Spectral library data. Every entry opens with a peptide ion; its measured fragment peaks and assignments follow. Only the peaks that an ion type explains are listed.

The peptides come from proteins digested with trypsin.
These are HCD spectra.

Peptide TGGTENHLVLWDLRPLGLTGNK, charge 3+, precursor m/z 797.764
110.072:29% immonium H
129.103:100% y1-18
130.087:28% y1-17
131.081:9% y2^2+
147.113:41% y1
159.077:18% b2
159.092:20% immonium W
216.098:12% b3
244.130:9% y2-17
261.157:15% y2
318.180:15% y3
419.227:11% y4
534.832:85% y10^2+
669.295:11% a7
697.291:23% b7
741.929:13% y13^2+
782.381:10% a8
791.469:17% y14^2+
791.759:9% prec-18^3+
792.096:20% prec-17^3+
799.474:29% y8
810.375:26% b8
848.006:16% y15^2+
909.445:26% b9
916.538:10% y16^2+
930.498:9% b17^2+
973.555:10% y17^2+
1022.529:15% b10
1323.635:23% b12
Estimated confidence: 0.99

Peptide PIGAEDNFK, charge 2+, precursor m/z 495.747
120.081:20% immonium F
129.067:4% internal GA
129.103:11% y1-18
130.087:8% y1-17
147.113:11% y1
171.113:2% internal IG
183.150:100% a2
211.145:10% b2
230.078:3% internal DN
234.124:3% internal NF-28
245.078:2% internal ED
258.109:2% internal GAE
262.118:2% internal NF
268.166:5% b3
294.183:11% y2
373.137:3% internal GAED
391.200:4% y3-17
408.225:12% y3
506.227:3% y4-17
523.254:9% y4
652.294:6% y5
723.337:4% y6
762.350:2% y7-18
763.334:6% y7-17
780.355:55% y7
893.440:18% y8
Estimated confidence: 0.99